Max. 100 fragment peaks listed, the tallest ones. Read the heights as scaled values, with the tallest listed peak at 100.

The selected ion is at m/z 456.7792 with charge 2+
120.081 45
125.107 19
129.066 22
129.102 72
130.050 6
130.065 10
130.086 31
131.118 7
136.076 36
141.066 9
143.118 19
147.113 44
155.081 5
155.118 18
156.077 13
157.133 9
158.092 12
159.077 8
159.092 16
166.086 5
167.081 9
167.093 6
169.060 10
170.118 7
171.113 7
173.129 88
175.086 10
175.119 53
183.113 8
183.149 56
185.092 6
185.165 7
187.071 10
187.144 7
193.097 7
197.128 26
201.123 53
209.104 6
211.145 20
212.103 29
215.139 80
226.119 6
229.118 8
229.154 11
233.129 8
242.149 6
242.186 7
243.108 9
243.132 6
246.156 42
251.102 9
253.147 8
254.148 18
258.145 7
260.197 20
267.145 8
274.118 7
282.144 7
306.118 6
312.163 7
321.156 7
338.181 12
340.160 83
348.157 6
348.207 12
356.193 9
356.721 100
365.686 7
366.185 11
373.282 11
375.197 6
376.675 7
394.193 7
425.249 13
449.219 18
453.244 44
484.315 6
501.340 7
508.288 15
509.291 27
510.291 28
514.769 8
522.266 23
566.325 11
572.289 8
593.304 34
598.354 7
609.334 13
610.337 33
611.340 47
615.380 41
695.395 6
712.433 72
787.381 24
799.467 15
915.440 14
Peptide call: LSPNQILK (almost certain, 99%)
PTMs: none; Monoisotopic mass: 911.5440 Da; Bonds covered: 7 of 7; Protein's organism: Mus musculus; Cleavage: one end was not made by the enzyme
Fragment ions: 129.102 is y1-H2O, 130.086 is y1-NH3, 147.113 is y1, 173.129 is a2, 183.113 is b2-H2O, 201.123 is b2, 242.186 is y2-H2O, 260.197 is y2, 340.160 is int. PNQ, 348.207 is y6-NH3^2, 356.193 is int. NQI, 356.721 is y6^2, 373.282 is y3, 453.244 is int. PNQI, 484.315 is y4-NH3, 501.340 is y4, 522.266 is b5-H2O, 566.325 is int. PNQIL, 598.354 is y5-NH3, 615.380 is y5, 712.433 is y6, 799.467 is y7

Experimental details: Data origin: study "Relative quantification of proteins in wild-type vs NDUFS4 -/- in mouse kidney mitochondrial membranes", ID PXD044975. Material from Mus musculus was analysed. The sample: material: kidney mitochondrial membranes; genotype: Ndufs4 knockout (-/-); health: Leigh syndrome model; time: age 4-5 weeks. Digestion of the proteins employed trypsin. MS2 spectra: HCD, acquired on Q Exactive HF.